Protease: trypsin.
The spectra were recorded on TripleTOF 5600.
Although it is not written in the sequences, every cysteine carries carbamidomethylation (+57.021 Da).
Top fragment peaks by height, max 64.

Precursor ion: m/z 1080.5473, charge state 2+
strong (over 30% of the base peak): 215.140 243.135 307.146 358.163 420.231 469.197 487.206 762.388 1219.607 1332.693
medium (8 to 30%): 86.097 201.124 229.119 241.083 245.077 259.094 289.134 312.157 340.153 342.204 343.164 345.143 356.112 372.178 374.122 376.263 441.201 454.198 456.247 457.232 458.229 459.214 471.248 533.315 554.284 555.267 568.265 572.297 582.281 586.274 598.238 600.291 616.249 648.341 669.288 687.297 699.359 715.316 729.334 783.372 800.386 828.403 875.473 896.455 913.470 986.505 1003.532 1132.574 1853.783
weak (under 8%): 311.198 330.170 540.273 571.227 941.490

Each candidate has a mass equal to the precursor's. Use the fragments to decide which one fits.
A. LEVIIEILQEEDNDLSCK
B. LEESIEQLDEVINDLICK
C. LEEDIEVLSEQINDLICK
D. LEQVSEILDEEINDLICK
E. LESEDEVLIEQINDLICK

Choice C (LEEDIEVLSEQINDLICK).

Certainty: almost certain
Peak annotations: 307.146 -> y2; 420.231 -> y3; 533.315 -> y4; 648.341 -> y5; 762.388 -> y6; 875.473 -> y7; 1003.532 -> y8; 1132.574 -> y9; 1219.607 -> y10; 1332.693 -> y11; 243.135 -> b2; 372.178 -> b3; 487.206 -> b4; 600.291 -> b5; 729.334 -> b6; 828.403 -> b7; 941.490 -> b8; 289.134 -> y2-H2O; 986.505 -> y8-NH3; 469.197 -> b4-H2O; 582.281 -> b5-H2O; 215.140 -> a2; 459.214 -> a4; 572.297 -> a5; 201.124 -> LS internal; 229.119 -> DI internal; 241.083 -> EE-H2O internal; 245.077 -> ED internal; 259.094 -> EE internal; 312.157 -> LSE-H2O internal; 330.170 -> LSE internal; 340.153 -> EDI-H2O internal; 342.204 -> IEV internal; 343.164 -> IND internal; 345.143 -> SEQ internal; 356.112 -> EED-H2O internal; 358.163 -> EDI internal; 374.122 -> EED internal; 456.247 -> INDL internal; 457.232 -> DIEV internal; 458.229 -> LSEQ internal; 86.097 -> Imm-L/I